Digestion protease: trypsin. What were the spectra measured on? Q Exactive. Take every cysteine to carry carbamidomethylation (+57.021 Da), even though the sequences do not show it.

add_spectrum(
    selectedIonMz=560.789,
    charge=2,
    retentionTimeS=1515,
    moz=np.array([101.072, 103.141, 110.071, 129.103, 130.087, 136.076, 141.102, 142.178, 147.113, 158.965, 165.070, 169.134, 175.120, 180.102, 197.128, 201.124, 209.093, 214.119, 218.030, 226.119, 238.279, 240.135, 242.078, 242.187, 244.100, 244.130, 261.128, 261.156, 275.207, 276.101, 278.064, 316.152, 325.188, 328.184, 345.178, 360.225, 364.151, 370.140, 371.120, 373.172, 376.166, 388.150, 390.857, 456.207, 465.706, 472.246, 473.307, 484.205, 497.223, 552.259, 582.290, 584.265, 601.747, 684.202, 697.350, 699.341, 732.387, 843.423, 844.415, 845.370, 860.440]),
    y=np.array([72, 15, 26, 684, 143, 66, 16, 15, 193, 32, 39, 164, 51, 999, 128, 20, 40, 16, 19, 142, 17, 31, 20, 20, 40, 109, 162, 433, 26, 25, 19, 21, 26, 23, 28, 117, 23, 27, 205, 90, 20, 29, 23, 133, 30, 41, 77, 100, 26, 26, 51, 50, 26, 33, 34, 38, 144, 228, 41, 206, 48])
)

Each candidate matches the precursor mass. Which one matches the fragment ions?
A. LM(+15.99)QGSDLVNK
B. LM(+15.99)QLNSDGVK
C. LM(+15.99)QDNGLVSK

Candidate A.

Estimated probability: 99%
Peak labels: {"y1-H2O": 129.103, "y2": 261.156, "y8-NH3": 843.423, "y1": 147.113, "b2": 261.128, "y7": 732.387, "y1-NH3": 130.087, "b2-CH4SO": 197.128, "y3": 360.225, "y2-NH3": 244.130, "internal GSDL": 373.172, "y4": 473.307, "imm Q": 101.072, "b6-CH4SO": 584.265, "y8": 860.440, "b7-CH4SO": 697.350, "internal QGSD": 388.150, "b3-CH4SO": 325.188, "internal SDL": 316.152}